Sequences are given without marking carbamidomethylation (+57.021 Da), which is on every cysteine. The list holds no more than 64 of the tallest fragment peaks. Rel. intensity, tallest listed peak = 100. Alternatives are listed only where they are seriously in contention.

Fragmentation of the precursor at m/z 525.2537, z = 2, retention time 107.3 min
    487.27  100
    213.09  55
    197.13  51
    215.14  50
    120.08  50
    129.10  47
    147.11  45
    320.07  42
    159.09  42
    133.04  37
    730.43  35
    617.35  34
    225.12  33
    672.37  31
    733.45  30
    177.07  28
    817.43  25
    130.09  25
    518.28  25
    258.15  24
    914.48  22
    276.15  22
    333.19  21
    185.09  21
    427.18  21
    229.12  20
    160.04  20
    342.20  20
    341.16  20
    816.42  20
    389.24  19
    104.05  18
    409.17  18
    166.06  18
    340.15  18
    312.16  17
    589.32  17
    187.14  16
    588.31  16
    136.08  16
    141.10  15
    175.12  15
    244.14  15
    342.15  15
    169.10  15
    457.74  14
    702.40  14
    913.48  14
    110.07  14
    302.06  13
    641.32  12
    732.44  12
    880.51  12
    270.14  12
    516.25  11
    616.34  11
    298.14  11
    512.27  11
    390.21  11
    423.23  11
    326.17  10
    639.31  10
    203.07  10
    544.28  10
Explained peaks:
  147.11 y1
  276.15 y2
  389.24 y3
  518.28 y4
  617.35 y5
  730.43 y6
  160.04 b1
  320.07 b2
  129.10 y1-H2O
  130.09 y1-NH3
  258.15 y2-H2O
  302.06 b2-H2O
  516.25 parent-H2O^2
  342.20 LVE internal
  104.05 immonium M
  133.04 immonium C(cam)
Rank 1: [+27.9949]-MCLVEIEK, probability 85%
Modified residues: formylation on the N-terminus | Chemical formula: C44H76N10O15S2 | Cleavages seen: 7 of 7 | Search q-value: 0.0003 | Taxon: Mus musculus | Measured neutral mass: 1048.493 Da | Residues whose order the peaks leave open: none

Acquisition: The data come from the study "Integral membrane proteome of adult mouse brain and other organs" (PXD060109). The sample material stems from Mus musculus. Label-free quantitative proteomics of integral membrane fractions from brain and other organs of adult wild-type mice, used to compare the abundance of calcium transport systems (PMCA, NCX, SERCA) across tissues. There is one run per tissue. Experimental condition: genotype: wild type; material: heart; extract: integral membrane fraction (carbonate-extracted); time: adult. Protease for the digest: trypsin.